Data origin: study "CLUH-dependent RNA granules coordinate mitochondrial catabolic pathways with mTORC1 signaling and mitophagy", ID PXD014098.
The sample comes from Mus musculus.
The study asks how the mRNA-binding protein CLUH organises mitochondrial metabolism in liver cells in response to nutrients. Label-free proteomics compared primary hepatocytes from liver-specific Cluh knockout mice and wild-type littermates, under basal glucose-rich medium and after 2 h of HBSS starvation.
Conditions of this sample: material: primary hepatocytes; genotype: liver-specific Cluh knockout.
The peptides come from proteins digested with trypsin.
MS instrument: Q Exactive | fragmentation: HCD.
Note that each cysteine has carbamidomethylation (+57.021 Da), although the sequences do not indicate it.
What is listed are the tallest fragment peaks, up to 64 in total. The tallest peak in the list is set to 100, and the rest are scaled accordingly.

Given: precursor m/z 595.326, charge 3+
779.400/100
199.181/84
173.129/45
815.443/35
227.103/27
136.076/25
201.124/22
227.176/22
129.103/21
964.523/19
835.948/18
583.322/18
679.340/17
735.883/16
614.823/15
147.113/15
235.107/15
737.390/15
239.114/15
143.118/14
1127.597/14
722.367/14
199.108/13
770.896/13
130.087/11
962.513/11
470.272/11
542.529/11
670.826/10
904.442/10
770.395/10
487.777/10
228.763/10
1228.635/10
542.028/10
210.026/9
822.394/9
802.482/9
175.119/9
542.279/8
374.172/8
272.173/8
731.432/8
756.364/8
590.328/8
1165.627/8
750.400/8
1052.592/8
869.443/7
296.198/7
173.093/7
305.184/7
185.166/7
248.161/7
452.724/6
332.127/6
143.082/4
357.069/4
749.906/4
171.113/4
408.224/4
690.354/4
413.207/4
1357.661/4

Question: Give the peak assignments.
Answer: 147.113: y1 +K; 248.161: y2 +T; 305.184: y3 +G; 590.328: y5 +RE; 737.390: y6 +F; 964.523: y8 +NL; 1127.597: y9 +Y; 1228.635: y10 +T; 614.823: y10²⁺; 1357.661: y11 +E; 679.340: y11²⁺; 735.883: y12²⁺ +L; 779.400: y13²⁺ +S; 835.948: y14²⁺ +I; 227.176: b2 +II; 129.103: y1-H2O; 130.087: y1-NH3; 670.826: y11-NH3²⁺; 770.395: y13-H2O²⁺; 770.896: y13-NH3²⁺; 296.198: b3-H2O; 199.181: a2; 173.129: int(IS-CO); 201.124: int(IS); 136.076: Imm-Y

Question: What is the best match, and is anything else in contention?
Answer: IISLETYNLFREGTK
Match probability: 99%

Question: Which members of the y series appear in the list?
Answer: y1, y2, y3, y5, y6, y8, y9, y10, y11, y12, y13 and y14.

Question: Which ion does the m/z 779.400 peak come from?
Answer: Assignment for m/z 779.400: y13²⁺, i.e. the last 13 residues (SLETYNLFREGTK), charge 2+.